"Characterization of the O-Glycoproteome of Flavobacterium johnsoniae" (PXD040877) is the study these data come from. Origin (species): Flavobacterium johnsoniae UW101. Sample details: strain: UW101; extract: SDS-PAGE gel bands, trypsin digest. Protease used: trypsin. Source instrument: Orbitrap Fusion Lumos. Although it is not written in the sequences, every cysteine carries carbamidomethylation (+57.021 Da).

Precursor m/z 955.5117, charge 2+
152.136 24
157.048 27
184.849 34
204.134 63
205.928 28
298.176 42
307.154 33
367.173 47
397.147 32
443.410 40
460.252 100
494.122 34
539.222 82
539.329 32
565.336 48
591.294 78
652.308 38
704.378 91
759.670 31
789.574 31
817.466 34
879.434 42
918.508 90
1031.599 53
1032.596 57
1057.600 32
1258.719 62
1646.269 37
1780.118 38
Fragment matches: y2 at 204.134, b4 at 367.173, int. AH[Oxidation]GD at 397.147, y5 at 460.252, b6 at 539.222, y6 at 591.294, b7 at 652.308, y7 at 704.378, y8 at 817.466, b9 at 879.434, y9 at 918.508, y10 at 1031.599, y10+i at 1032.596, y12 at 1258.719
Match: AAAH[Oxidation]GDINLITLLMGAQGK (moderate, 70%)
Neutral mass: 1909.009 Da